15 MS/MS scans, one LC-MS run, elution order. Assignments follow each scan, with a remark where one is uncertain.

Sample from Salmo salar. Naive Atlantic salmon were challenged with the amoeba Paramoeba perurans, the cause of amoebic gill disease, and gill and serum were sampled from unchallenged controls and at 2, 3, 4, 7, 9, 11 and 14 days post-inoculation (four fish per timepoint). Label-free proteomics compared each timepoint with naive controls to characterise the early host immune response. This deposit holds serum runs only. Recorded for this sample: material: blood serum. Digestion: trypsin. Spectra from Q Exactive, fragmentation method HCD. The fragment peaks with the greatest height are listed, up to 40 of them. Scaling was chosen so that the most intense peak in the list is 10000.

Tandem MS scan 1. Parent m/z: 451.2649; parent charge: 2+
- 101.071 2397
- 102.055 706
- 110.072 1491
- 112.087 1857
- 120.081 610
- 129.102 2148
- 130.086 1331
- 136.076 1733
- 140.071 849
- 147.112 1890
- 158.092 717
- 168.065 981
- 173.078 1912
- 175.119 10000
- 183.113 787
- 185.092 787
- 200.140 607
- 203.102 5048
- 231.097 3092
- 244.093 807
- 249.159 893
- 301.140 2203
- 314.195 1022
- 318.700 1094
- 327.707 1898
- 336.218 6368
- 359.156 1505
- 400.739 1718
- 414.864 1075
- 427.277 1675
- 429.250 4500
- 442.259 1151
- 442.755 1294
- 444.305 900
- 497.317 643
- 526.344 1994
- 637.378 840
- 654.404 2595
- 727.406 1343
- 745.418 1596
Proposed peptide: TEQVLRR
Probability correct: 0.98
Close rivals: nothing close
Calculated monoisotopic mass: 900.5141 Da
Mass error: +1.3 ppm
Share of listed intensity explained: 61%
Bond coverage: 5 of 6
Precursor neutral mass: 900.515 Da
Peaks accounted for:
mz,ion
101.07,Imm-Q
102.06,Imm-E
112.09,Imm-R-NH3
158.09,y1-NH3
175.12,y1
203.10,a2
231.10,b2
314.20,y2-NH3
327.71,y5-NH3^2
336.22,y5^2
359.16,b3
400.74,y6^2
427.28,y3-NH3
442.26,p-H2O^2
444.31,y3
497.32,QVLR internal
526.34,y4-NH3
654.40,y5-NH3
727.41,b6

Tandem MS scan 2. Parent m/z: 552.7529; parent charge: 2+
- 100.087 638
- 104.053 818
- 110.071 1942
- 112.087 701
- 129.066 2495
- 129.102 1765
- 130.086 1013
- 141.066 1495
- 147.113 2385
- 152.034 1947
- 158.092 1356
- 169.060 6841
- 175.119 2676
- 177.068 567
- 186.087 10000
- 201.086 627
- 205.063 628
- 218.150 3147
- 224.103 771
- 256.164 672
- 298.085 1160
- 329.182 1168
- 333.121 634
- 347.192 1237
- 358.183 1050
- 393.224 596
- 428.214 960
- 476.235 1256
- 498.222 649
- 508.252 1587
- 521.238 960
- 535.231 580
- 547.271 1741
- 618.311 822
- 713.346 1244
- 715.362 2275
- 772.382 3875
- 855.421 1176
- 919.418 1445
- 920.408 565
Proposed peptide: GQM[Oxidation]GPAAEEAK
Probability correct: 0.99
Close rivals: nothing close
Calculated monoisotopic mass: 1103.4917 Da
Mass error: -0.4 ppm
Share of listed intensity explained: 69%
Bond coverage: 9 of 10
Precursor neutral mass: 1103.491 Da
Peaks accounted for:
mz,ion
104.05,Imm-M
129.10,y1-H2O
130.09,y1-NH3
147.11,y1
158.09,a2
169.06,b2-NH3
177.07,M[Oxidation]G-CO internal
186.09,b2
201.09,AE internal
205.06,M[Oxidation]G internal
218.15,y2
329.18,y3-H2O
333.12,b3
347.19,y3
358.18,y7^2
476.24,y4
498.22,PAAEE internal
547.27,y5
618.31,y6
715.36,y7
772.38,y8
855.42,y9-CH4SO
919.42,y9

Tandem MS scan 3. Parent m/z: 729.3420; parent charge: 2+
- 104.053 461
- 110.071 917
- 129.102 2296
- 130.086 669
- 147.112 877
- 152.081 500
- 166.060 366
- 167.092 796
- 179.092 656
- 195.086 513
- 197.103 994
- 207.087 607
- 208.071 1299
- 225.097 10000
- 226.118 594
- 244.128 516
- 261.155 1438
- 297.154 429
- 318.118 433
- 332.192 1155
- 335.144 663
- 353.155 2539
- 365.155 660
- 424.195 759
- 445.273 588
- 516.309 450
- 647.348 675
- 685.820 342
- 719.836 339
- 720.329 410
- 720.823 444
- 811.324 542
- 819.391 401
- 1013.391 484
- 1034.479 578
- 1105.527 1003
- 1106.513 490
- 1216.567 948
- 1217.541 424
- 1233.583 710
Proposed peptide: SHQAGSAGDMALANK
Probability correct: 0.99
Close rivals: nothing close
Calculated monoisotopic mass: 1456.6729 Da
Mass error: -2.4 ppm
Share of listed intensity explained: 81%
Bond coverage: 11 of 14
Precursor neutral mass: 1456.669 Da
Peaks accounted for:
mz,ion
104.05,Imm-M
110.07,Imm-H
129.10,y1-H2O
130.09,y1-NH3
147.11,y1
197.10,a2
207.09,b2-H2O
225.10,b2
244.13,y2-NH3
261.16,y2
332.19,y3
335.14,b3-H2O
353.16,b3
424.20,b4
445.27,y4
516.31,y5
647.35,y6
685.82,y14^2
720.33,p-H2O^2
720.82,p-NH3^2
811.32,b9
819.39,y8
1013.39,b11
1034.48,y11
1105.53,y12
1216.57,y13-NH3
1233.58,y13

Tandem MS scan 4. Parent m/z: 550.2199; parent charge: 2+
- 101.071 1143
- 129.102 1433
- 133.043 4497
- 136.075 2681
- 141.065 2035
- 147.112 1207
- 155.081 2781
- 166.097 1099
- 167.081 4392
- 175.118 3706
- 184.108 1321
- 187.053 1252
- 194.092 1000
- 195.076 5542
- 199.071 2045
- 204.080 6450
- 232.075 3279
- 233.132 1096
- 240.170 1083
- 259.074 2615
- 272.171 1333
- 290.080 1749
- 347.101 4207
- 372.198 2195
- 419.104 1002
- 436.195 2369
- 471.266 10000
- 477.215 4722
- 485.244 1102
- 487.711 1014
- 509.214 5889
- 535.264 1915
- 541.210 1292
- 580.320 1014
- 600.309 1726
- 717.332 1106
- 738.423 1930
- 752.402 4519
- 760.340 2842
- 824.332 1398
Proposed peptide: QM[Oxidation]C[Carbamidomethyl]EVNM[Oxidation]R
Probability correct: 0.90
Close rivals: nothing close
Calculated monoisotopic mass: 1098.4256 Da
Mass error: -0.4 ppm
Share of listed intensity explained: 35%
Bond coverage: 4 of 7
Precursor neutral mass: 1098.425 Da
Peaks accounted for:
mz,ion
101.07,a1
133.04,Imm-C(cam)
175.12,y1
259.07,b2-NH3
372.20,y3-CH4SO
419.10,b3-NH3
436.20,y3
471.27,y4-CH4SO
535.26,y4
541.21,p-H2O^2
600.31,y5-CH4SO
760.34,y6-CH4SO
824.33,y6

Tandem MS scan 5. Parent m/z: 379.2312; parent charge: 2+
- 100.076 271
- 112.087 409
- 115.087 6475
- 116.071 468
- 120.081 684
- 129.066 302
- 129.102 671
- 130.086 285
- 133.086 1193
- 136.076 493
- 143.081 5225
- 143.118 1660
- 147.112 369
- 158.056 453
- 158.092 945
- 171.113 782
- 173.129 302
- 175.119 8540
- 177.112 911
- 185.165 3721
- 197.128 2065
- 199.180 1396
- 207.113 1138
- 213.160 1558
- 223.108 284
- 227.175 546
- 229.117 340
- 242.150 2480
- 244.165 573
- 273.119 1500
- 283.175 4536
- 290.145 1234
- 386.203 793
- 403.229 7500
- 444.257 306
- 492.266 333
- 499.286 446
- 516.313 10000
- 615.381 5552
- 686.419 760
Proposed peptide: AIGILDR
Probability correct: 0.50
Close rivals: ALGLIDR (0.50)
Leucine and isoleucine cannot be told apart here.
Precursor neutral mass: 756.448 Da
Peaks accounted for (best match):
mz,ion
112.09,Imm-R-NH3
143.12,IG-CO internal
158.09,y1-NH3
171.11,IG internal
175.12,y1
199.18,IL-CO internal
227.18,IL internal
229.12,LD internal
242.15,b3
273.12,y2-NH3
290.15,y2
386.20,y3-NH3
403.23,y3
499.29,y4-NH3
516.31,y4
686.42,y6

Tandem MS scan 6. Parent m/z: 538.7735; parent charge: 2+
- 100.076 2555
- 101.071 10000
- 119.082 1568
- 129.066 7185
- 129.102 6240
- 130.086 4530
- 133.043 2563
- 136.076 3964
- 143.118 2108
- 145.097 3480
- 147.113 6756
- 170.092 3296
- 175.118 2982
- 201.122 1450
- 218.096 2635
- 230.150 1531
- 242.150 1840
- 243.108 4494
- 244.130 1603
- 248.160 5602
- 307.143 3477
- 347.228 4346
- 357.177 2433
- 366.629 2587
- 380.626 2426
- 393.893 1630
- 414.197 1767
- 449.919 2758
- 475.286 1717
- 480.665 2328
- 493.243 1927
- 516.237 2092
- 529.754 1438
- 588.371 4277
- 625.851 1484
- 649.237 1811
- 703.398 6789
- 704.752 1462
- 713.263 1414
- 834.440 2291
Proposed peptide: GANMDLQVTK
Probability correct: 0.99
Close rivals: nothing close
Calculated monoisotopic mass: 1075.5332 Da
Mass error: -0.7 ppm
Share of listed intensity explained: 56%
Bond coverage: 8 of 9
Precursor neutral mass: 1075.532 Da
Peaks accounted for:
mz,ion
101.07,a2
129.07,b2
129.10,y1-H2O
130.09,y1-NH3
147.11,y1
201.12,VT internal
230.15,y2-H2O
242.15,LQ internal
243.11,b3
248.16,y2
347.23,y3
357.18,DLQ internal
475.29,y4
588.37,y5
703.40,y6
834.44,y7

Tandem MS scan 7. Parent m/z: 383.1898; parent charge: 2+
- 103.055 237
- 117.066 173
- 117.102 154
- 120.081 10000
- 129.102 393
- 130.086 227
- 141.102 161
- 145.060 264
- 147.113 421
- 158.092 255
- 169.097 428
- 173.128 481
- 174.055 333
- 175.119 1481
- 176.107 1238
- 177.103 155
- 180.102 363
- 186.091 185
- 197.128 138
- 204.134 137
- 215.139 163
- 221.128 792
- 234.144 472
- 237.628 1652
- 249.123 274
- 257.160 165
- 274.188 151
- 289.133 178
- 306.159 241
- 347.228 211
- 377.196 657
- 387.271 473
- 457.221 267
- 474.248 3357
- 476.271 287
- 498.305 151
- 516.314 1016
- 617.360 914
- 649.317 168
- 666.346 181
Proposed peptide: SGFPAMR
Probability correct: 0.99
Close rivals: nothing close
Calculated monoisotopic mass: 764.3639 Da
Mass error: +1.4 ppm
Share of listed intensity explained: 66%
Bond coverage: 5 of 6
Precursor neutral mass: 764.365 Da
Peaks accounted for:
mz,ion
117.07,a2
120.08,Imm-F
141.10,PA-CO internal
145.06,b2
158.09,y1-NH3
169.10,PA internal
175.12,y1
237.63,y4^2
289.13,y2-NH3
306.16,y2
377.20,y3
457.22,y4-NH3
474.25,y4

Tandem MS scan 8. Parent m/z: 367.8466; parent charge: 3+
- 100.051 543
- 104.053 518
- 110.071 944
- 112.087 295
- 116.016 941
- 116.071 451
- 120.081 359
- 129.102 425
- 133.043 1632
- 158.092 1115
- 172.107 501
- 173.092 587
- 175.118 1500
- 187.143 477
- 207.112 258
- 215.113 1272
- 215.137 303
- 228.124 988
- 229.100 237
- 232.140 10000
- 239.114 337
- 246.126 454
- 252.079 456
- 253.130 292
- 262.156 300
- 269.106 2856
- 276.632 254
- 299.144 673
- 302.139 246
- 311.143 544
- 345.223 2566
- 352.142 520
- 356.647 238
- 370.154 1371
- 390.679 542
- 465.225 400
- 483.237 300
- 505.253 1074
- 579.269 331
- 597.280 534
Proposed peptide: MHTLNC[Carbamidomethyl]LGR
Probability correct: 0.99
Close rivals: nothing close
Calculated monoisotopic mass: 1100.5219 Da
Mass error: -3.6 ppm
Share of listed intensity explained: 78%
Bond coverage: 7 of 8
Precursor neutral mass: 1100.518 Da
Peaks accounted for:
mz,ion
104.05,Imm-M
110.07,Imm-H
112.09,Imm-R-NH3
133.04,Imm-C(cam)
158.09,y1-NH3
175.12,y1
187.14,TL-CO internal
215.11,y2-NH3
215.14,TL internal
232.14,y2
239.11,HT internal
253.13,y4^2
269.11,b2
299.14,b5^2
345.22,y3
352.14,b3-H2O
370.15,b3
465.23,b4-H2O
483.24,b4
505.25,y4
579.27,b5-H2O
597.28,b5

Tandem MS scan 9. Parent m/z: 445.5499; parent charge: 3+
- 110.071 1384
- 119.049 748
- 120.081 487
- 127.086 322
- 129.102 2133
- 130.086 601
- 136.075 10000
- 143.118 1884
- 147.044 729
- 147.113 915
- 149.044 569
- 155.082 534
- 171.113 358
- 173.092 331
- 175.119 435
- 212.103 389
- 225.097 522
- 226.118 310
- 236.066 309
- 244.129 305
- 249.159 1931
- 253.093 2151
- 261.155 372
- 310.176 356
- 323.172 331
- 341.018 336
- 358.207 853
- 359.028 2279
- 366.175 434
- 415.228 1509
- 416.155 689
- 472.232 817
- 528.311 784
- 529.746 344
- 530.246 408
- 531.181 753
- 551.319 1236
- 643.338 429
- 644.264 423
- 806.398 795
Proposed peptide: YIDHYDIGPNK
Probability correct: 0.99
Close rivals: nothing close
Calculated monoisotopic mass: 1333.6303 Da
Mass error: -1.8 ppm
Share of listed intensity explained: 78%
Bond coverage: 9 of 10
Precursor neutral mass: 1333.628 Da
Peaks accounted for:
mz,ion
110.07,Imm-H
127.09,GP-CO internal
129.10,y1-H2O
130.09,y1-NH3
136.08,Imm-Y
143.12,IG-CO internal
147.11,y1
155.08,GP internal
171.11,IG internal
212.10,PN internal
225.10,DH-CO internal
244.13,y2-NH3
249.16,a2
253.09,DH internal
261.16,y2
358.21,y3
366.18,IDH internal
415.23,y4
416.16,DHY internal
472.23,y8^2
528.31,y5
529.75,y9^2
530.25,y9^2 isotope
531.18,DHYD internal
643.34,y6
806.40,y7

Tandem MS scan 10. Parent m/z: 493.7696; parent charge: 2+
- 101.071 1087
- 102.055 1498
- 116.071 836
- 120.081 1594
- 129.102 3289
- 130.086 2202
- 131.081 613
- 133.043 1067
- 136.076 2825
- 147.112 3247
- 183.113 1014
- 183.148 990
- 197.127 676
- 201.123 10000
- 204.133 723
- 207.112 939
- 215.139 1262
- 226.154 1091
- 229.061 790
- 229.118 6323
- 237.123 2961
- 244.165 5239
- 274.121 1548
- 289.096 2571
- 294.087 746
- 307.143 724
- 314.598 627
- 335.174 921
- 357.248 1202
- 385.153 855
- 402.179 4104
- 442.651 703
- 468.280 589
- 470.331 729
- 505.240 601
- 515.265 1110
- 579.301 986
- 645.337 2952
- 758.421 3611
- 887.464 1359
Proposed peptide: VEIC[Carbamidomethyl]QLPK
Probability correct: 0.99
Close rivals: nothing close
Calculated monoisotopic mass: 985.5267 Da
Mass error: -2.0 ppm
Share of listed intensity explained: 71%
Bond coverage: 6 of 7
Precursor neutral mass: 985.525 Da
Peaks accounted for:
mz,ion
101.07,Imm-Q
102.06,Imm-E
129.10,y1-H2O
130.09,y1-NH3
133.04,Imm-C(cam)
147.11,y1
201.12,a2
226.15,y2-H2O
229.12,b2
244.17,y2
274.12,IC[Carbamidomethyl] internal
289.10,C[Carbamidomethyl]Q internal
357.25,y3
402.18,IC[Carbamidomethyl]Q internal
468.28,y4-NH3
515.27,IC[Carbamidomethyl]QL internal
645.34,y5
758.42,y6
887.46,y7

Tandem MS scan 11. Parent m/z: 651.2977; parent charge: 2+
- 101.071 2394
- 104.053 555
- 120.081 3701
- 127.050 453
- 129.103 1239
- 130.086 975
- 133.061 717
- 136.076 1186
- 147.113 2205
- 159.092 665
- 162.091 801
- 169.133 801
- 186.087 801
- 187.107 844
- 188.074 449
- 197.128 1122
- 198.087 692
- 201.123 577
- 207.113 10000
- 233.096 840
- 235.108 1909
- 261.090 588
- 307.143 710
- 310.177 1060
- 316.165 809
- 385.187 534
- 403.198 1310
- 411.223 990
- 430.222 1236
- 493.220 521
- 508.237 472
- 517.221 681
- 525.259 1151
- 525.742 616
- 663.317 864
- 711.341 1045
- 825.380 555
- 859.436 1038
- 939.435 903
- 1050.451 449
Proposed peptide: SFQNNWNTYK
Probability correct: 0.99
Close rivals: nothing close
Calculated monoisotopic mass: 1300.5836 Da
Mass error: -2.2 ppm
Share of listed intensity explained: 65%
Bond coverage: 8 of 9
Precursor neutral mass: 1300.581 Da
Peaks accounted for:
mz,ion
101.07,Imm-Q
120.08,Imm-F
129.10,y1-H2O
130.09,y1-NH3
136.08,Imm-Y
147.11,y1
159.09,Imm-W
207.11,a2
235.11,b2
310.18,y2
411.22,y3
508.24,y4-NH3
525.26,y4
525.74,y8-NH3^2
711.34,y5
825.38,y6
939.44,y7
1050.45,y8-NH3

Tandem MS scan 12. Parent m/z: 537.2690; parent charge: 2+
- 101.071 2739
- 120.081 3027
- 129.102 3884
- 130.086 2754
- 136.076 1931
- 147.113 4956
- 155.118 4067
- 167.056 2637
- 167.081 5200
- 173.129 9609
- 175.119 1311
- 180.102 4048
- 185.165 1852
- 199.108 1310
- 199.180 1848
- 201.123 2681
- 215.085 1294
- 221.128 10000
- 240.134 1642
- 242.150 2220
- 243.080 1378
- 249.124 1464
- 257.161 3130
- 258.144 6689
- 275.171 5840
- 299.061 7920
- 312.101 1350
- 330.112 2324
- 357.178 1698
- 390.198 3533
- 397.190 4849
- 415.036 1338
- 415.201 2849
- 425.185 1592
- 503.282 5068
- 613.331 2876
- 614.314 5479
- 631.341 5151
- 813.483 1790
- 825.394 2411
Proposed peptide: [Gln->pyro-Glu]-QMSIQLDQK
Probability correct: 0.99
Close rivals: nothing close
Calculated monoisotopic mass: 1072.5223 Da
Mass error: +1.1 ppm
Share of listed intensity explained: 45%
Bond coverage: 7 of 8
Precursor neutral mass: 1072.523 Da
Peaks accounted for:
mz,ion
101.07,Imm-Q
129.10,y1-H2O
130.09,y1-NH3
147.11,y1
215.09,a2
243.08,b2
257.16,y2-H2O
258.14,y2-NH3
275.17,y2
312.10,b3-H2O
330.11,b3
357.18,QLD internal
390.20,y3
425.19,b4-H2O
503.28,y4
613.33,y5-H2O
614.31,y5-NH3
631.34,y5

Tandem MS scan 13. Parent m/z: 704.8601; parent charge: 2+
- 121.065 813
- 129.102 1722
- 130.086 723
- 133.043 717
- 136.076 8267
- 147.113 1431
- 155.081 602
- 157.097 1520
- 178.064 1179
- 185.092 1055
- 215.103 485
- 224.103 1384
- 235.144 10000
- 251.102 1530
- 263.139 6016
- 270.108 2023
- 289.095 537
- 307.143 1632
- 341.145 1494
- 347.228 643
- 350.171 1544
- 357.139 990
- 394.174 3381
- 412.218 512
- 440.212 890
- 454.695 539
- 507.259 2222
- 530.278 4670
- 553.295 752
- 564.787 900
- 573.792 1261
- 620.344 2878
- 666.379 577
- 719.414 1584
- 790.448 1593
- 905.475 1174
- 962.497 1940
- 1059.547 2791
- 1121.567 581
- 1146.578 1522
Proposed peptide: VYSPGDAVLLSC[Carbamidomethyl]K
Probability correct: 0.99
Close rivals: nothing close
Calculated monoisotopic mass: 1407.7068 Da
Mass error: -0.8 ppm
Share of listed intensity explained: 90%
Bond coverage: 11 of 12
Precursor neutral mass: 1407.706 Da
Peaks accounted for:
mz,ion
129.10,y1-H2O
130.09,y1-NH3
133.04,Imm-C(cam)
136.08,Imm-Y
147.11,y1
155.08,PG internal
157.10,SP-CO internal
185.09,SP internal
235.14,a2
251.10,YS internal
263.14,b2
270.11,PGD internal
307.14,y2
341.15,PGDA internal
350.17,b3
357.14,SPGD internal
394.17,y3
440.21,PGDAV internal
507.26,y4
530.28,y10^2
553.30,PGDAVL internal
564.79,y11-H2O^2
573.79,y11^2
620.34,y5
719.41,y6
790.45,y7
905.48,y8
962.50,y9
1059.55,y10
1146.58,y11

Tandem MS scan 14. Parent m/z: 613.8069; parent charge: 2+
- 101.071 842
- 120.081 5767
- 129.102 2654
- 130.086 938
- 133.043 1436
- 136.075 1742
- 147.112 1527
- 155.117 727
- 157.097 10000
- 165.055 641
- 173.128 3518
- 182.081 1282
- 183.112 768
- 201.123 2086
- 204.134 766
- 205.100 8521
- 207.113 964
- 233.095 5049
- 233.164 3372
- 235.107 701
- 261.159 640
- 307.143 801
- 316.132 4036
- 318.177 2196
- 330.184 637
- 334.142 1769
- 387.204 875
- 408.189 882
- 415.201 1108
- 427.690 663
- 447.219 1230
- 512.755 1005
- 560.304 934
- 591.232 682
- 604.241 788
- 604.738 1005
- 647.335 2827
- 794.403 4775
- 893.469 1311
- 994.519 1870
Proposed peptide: TMTVFSLENGK
Probability correct: 0.99
Close rivals: nothing close
Calculated monoisotopic mass: 1225.6013 Da
Mass error: -1.7 ppm
Share of listed intensity explained: 66%
Bond coverage: 9 of 10
Precursor neutral mass: 1225.599 Da
Peaks accounted for:
mz,ion
120.08,Imm-F
129.10,y1-H2O
130.09,y1-NH3
147.11,y1
173.13,TV-CO internal
183.11,TV-H2O internal
201.12,TV internal
204.13,y2
205.10,a2
207.11,FS-CO internal
233.10,b2
235.11,FS internal
316.13,b3-H2O
318.18,y3
334.14,b3
415.20,b4-H2O
447.22,y4
560.30,y5
647.34,y6
794.40,y7
893.47,y8
994.52,y9

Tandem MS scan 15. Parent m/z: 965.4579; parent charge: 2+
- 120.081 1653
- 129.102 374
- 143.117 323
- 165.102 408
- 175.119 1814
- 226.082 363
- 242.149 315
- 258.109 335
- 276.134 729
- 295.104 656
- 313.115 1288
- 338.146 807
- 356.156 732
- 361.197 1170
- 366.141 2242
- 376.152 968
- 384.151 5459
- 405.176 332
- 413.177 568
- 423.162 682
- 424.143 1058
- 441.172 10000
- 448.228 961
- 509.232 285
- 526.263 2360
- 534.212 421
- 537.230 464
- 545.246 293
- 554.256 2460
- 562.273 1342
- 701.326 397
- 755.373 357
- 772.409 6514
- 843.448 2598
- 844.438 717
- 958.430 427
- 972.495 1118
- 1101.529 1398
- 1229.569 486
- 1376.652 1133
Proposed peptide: [Gln->pyro-Glu]-QNSAGIFQEEAPINSWR
Probability correct: 0.99
Close rivals: nothing close
Calculated monoisotopic mass: 1928.9017 Da
Mass error: -0.2 ppm
Share of listed intensity explained: 91%
Bond coverage: 14 of 16
Precursor neutral mass: 1928.901 Da
Peaks accounted for:
mz,ion
120.08,Imm-F
175.12,y1
226.08,b2
242.15,AGI internal
258.11,QE internal
276.13,FQ internal
295.10,b3-H2O
313.12,b3
356.16,a4
361.20,y2
366.14,b4-H2O
384.15,b4
405.18,FQE internal
413.18,a5
423.16,b5-H2O
424.14,b5-NH3
441.17,b5
448.23,y3
526.26,a6
537.23,b6-NH3
545.25,y4-NH3
554.26,b6
562.27,y4
701.33,b7
772.41,y6
843.45,y7
958.43,b9
972.50,y8
1101.53,y9
1376.65,y11